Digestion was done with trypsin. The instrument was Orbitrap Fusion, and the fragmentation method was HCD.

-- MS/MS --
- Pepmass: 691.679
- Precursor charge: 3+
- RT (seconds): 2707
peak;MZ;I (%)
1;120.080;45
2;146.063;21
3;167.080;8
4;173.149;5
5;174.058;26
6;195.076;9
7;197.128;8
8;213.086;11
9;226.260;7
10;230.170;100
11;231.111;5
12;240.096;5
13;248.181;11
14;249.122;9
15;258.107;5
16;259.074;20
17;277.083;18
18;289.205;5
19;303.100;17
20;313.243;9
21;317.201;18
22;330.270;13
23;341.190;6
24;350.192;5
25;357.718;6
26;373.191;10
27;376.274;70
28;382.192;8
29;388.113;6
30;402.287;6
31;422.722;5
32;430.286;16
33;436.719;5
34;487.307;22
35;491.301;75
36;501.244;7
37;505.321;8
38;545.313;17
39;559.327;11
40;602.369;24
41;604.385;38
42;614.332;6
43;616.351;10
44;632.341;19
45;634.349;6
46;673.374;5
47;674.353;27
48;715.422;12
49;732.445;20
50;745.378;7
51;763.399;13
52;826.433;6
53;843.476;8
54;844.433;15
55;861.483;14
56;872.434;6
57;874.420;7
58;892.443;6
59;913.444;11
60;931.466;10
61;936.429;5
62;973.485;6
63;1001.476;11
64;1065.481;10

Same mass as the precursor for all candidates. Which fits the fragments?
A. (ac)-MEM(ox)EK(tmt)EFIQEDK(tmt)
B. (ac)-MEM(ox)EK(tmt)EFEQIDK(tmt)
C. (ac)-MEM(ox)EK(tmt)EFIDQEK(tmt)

The answer is B. Looking at matched b and y ions, we get 7 for A, 9 for B and 7 for C.

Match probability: 98%
Explained peaks: 376.274 = y1; 491.301 = y2; 604.385 = y3; 732.445 = y4; 861.483 = y5; 174.058 = b1; 303.100 = b2; 936.429 = b5; 1065.481 = b6; 715.422 = y4-NH3; 357.718 = y4-H2O^2; 843.476 = y5-H2O; 872.434 = b5-CH4SO; 1001.476 = b6-CH4SO; 146.063 = a1; 616.351 = internal-EK(tmt)E; 120.080 = immonium F; 230.170 = intact tag